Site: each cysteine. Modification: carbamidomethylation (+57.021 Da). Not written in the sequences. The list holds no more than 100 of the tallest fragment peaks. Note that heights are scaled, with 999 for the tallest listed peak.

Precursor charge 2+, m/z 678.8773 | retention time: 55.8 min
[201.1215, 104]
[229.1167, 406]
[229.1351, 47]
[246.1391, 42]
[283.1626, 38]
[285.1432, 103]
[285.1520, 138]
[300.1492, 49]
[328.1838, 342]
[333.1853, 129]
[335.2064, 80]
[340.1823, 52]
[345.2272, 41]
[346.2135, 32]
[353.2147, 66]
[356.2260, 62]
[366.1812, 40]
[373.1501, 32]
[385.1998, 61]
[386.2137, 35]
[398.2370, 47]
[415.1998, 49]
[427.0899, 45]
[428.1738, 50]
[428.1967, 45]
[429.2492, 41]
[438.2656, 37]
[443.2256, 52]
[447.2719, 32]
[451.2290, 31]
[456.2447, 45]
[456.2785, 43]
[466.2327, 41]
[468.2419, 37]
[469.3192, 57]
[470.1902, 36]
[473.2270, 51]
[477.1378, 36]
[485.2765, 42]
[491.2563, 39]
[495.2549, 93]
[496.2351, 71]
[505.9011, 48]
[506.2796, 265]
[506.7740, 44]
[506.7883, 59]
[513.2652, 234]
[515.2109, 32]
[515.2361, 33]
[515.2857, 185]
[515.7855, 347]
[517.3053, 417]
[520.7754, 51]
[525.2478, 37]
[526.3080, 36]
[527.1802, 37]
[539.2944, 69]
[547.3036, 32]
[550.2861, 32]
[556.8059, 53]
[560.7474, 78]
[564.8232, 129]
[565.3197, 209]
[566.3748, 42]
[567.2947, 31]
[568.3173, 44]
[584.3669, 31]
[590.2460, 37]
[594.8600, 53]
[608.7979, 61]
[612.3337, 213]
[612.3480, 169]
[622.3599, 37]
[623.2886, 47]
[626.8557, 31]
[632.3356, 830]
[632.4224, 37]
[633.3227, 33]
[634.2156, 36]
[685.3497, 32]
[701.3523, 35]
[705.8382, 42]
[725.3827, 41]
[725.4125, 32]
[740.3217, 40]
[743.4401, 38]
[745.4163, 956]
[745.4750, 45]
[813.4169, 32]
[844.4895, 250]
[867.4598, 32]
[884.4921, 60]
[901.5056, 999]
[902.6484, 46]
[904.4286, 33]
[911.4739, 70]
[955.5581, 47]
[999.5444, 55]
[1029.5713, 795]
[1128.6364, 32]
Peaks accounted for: 201.12 (a2); 229.12 (b2); 285.15 (int(VQG)); 328.18 (b3); 333.19 (y3); 398.24 (int(LVQG)); 429.25 (y4-NH3); 456.24 (b4); 495.25 (b5-H2O); 496.24 (b5-NH3); 506.28 (y10-H2O^2); 506.77 (y10-NH3^2); 513.27 (b5); 515.29 (y10^2); 517.31 (y5); 564.82 (y11^2); 612.33 (b6); 612.35 (y12-H2O^2); 632.34 (y6); 725.41 (b7); 745.42 (y7); 844.49 (y8); 884.49 (y9-NH3); 901.51 (y9); 911.47 (b9); 1029.57 (y10); 1128.64 (y11)
Assignment: DLVQGVIDAISAR, 99%
Molecular formula: C58H101N17O20; Calculated mass: 1355.7409 Da; Precursor mass error: -0.6 ppm; Source protein: 4-hydroxy-3-methylbut-2-enyl diphosphate reductase (ispH, Q9A345); Taxon: Caulobacter vibrioides

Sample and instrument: The material is from Caulobacter vibrioides NA1000. Sample conditions: strain: NA1000; medium: PYE. The digest was prepared with trypsin. Data acquired on timsTOF Pro.